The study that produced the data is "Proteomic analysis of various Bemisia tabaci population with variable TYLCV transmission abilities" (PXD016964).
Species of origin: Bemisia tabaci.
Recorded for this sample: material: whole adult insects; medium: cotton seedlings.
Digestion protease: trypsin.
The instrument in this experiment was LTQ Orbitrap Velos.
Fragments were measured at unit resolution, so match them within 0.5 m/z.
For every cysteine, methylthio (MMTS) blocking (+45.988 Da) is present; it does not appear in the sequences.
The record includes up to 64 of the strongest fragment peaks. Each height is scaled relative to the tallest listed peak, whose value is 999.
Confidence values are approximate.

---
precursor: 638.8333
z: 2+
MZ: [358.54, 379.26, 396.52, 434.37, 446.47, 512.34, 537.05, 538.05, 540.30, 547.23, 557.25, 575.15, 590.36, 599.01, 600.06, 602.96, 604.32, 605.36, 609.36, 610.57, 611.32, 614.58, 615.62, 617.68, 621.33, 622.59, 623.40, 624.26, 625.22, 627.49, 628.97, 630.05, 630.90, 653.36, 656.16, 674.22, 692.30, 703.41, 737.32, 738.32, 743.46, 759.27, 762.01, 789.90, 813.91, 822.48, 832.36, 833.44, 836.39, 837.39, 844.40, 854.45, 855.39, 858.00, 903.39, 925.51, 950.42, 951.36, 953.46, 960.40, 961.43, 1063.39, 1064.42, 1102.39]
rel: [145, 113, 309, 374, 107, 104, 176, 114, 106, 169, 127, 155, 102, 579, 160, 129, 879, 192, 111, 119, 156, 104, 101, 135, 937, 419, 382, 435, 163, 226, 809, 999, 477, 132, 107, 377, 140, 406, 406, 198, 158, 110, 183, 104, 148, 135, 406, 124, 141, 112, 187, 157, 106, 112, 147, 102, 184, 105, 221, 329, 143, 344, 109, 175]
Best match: GRLNVLSNVCR
Reliability: very strong
Mods: only the fixed ones
Theoretical neutral mass: 1275.6540 Da
Share of listed intensity explained: 26%
Bonds covered: 8 of 10
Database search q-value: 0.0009
Neutral mass: 1275.652 Da
Fragment ions: {"537.05": "y4", "540.30": "b5", "624.26": "y5", "625.22": "y5 isotope", "630.05": "prec-H2O++", "653.36": "b6", "737.32": "y6", "738.32": "y6 isotope", "836.39": "y7", "854.45": "b8", "855.39": "b8 isotope", "925.51": "a9", "950.42": "y8", "951.36": "y8 isotope", "953.46": "b9", "1063.39": "y9", "1064.42": "y9 isotope"}